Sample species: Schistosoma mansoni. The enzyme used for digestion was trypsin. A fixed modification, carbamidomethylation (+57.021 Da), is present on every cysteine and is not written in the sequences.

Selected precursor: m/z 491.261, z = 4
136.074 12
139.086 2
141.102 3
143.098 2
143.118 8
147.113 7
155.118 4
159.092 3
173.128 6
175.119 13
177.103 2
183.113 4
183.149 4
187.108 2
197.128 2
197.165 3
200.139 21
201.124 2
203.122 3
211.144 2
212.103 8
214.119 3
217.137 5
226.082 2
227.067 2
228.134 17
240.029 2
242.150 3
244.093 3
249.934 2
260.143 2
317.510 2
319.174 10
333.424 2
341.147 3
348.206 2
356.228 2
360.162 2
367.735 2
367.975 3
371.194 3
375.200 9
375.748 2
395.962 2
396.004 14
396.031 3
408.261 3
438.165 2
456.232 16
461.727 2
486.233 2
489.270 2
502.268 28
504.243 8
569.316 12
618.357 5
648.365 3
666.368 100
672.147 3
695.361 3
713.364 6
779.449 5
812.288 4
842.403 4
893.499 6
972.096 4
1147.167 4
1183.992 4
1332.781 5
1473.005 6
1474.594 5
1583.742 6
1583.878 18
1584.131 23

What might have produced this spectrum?
KMELPNENLNIPLHSGR
How sure: very high

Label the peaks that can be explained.
y(1) 175.119, LP-CO internal 183.149, NL-CO internal 200.139, LP internal 211.144, PN internal 212.103, NE-H2O internal 226.082, NL internal 228.134, NE internal 244.093, b(2) 260.143, y(3) 319.174, PNE internal 341.147, y(4) 456.232, b(4) 502.268, y(5) 569.316, y(6)-H2O 648.365, y(6) 666.368, b(6)-H2O 695.361, b(6) 713.364, y(7) 779.449, b(7) 842.403, y(8) 893.499